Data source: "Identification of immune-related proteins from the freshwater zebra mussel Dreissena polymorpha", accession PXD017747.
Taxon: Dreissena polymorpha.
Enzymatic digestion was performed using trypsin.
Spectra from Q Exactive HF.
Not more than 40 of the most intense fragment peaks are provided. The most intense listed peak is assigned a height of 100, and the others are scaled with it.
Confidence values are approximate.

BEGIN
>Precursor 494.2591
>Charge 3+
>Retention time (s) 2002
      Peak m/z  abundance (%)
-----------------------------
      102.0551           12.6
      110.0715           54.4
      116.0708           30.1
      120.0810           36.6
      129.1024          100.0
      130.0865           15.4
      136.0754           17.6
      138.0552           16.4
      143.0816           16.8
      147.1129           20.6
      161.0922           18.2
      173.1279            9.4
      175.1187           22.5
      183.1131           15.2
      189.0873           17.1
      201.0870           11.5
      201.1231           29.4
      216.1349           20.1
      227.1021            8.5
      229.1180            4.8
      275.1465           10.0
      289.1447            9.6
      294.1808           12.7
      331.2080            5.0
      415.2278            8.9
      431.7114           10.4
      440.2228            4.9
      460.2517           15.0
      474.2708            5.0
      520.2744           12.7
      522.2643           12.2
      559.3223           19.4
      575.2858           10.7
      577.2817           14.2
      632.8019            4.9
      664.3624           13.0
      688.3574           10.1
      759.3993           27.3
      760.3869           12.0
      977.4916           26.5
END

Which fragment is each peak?
147.1129 (y1 +K), 294.1808 (y2 +F), 520.2744 (y4 +PE), 440.2228 (b4), 577.2817 (b5 +H), 289.1447 (b5^2+), 431.7114 (b8^2+ +VEG), 129.1024 (y1-18), 130.0865 (y1-17), 102.0551 (immonium E), 110.0715 (immonium H), 120.0810 (immonium F)

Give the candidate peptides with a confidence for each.
  RPGEHVEGVPEFK [90%]

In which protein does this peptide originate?
Peptidase M14 domain-containing protein (DPMN_026646, A0A9D4REI5), residues 78 to 90 (other genes whose proteins hold it: 1).

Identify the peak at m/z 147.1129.
Identity of m/z 147.1129: y1 - the last residue (K), charge 1+.

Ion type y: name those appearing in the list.
y1, y2 and y4.

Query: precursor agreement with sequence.
By calculation the m/z is 494.2563, which means an error of +5.7 ppm.